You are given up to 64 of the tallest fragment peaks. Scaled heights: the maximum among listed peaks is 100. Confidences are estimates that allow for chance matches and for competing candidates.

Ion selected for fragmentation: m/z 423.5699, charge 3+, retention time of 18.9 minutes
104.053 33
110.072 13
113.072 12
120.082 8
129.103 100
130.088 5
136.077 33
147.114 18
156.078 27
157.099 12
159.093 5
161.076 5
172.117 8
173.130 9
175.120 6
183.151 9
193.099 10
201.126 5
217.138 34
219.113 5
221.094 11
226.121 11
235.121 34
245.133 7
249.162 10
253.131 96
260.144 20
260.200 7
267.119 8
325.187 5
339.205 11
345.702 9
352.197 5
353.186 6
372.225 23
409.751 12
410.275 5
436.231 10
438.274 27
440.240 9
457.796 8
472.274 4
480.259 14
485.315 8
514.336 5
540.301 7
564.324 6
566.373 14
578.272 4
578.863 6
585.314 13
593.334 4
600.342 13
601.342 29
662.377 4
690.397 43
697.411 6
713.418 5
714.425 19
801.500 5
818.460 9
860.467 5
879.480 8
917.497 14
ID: VGYMKPIGAVPH (confidence 99%)
Precursor error: +10.4 ppm; Explained intensity: 58%; Backbone bonds with an ion: 8 of 11; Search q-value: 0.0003; Protein: AAA domain-containing protein (C3Y92_09495, A0A4P6HJQ3); Position in protein: 33-44; Measured neutral mass: 1267.688 Da; Specificity: one end was not made by the enzyme; Residues the ladder does not order: Y3-M4, P6-I7, G8-A9
Fragment annotation: y1 at 156.078 | y2 at 253.131 | y3 at 352.197 | y5 at 480.259 | y7 at 690.397 | y7^2 at 345.702 | y8^2 at 409.751 | y11^2 at 585.314 | b2 at 157.099 | b9 at 917.497 | y2-H2O at 235.121 | a2 at 129.103 | internal-GY-CO at 193.099 | internal-GY at 221.094 | internal-MK at 260.144 | internal-GAVP at 325.187 | internal-PIGA at 339.205 | internal-PIGAV at 438.274 | Imm-M at 104.053 | Imm-H at 110.072 | Imm-Y at 136.077

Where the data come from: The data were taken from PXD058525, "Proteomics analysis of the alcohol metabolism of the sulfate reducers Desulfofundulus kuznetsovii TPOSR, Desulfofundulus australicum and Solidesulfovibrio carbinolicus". Sample conditions: material: cells; genotype: wild type; treatment: electron donor: ethanol; dose: 20 mM; medium: sulfate basal medium with cobalt and vitamin B12; time: mid-exponential phase. Digestion: trypsin. Tandem mass spectra were obtained on Orbitrap Exploris 480 by means of HCD fragmentation.